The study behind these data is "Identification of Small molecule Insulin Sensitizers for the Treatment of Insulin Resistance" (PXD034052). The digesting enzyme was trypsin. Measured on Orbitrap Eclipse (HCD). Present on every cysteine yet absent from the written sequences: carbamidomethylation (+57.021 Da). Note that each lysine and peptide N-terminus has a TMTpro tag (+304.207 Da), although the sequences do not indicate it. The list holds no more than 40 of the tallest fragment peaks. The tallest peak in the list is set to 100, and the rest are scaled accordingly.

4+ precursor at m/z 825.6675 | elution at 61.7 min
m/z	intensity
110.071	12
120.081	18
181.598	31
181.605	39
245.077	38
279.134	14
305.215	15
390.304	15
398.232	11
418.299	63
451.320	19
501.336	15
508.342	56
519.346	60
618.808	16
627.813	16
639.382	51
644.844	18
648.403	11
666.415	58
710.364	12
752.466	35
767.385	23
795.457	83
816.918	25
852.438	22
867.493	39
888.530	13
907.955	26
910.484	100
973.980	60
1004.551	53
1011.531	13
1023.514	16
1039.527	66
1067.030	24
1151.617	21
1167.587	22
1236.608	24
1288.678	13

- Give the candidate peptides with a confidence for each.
  ITFEDEQSVDQAVNMHFHDIMGK [firm]

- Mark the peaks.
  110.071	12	immonium H
120.081	18	immonium F
181.598	31	?
181.605	39	?
245.077	38	internal ED
279.134	14	?
305.215	15	whole tag
390.304	15	a1
398.232	11	?
418.299	63	b1
451.320	19	y1
501.336	15	b2-H2O
508.342	56	y2
519.346	60	b2
618.808	16	?
627.813	16	?
639.382	51	y3
644.844	18	y8^2
648.403	11	b3-H2O
666.415	58	b3
710.364	12	y9^2
752.466	35	y4
767.385	23	y10^2
795.457	83	b4
816.918	25	y11^2
852.438	22	y12^2
867.493	39	y5
888.530	13	?
907.955	26	y13-NH3^2
910.484	100	b5
973.980	60	y14^2
1004.551	53	y6
1011.531	13	a6
1023.514	16	y15^2
1039.527	66	b6
1067.030	24	y16^2
1151.617	21	y7
1167.587	22	b7
1236.608	24	b8-H2O
1288.678	13	y8

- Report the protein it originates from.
  DAZ-associated protein 1 (Dazap1, Q9JII5), residues 159 to 181.

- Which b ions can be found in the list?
  b1, b2, b3, b4, b5, b6 and b7.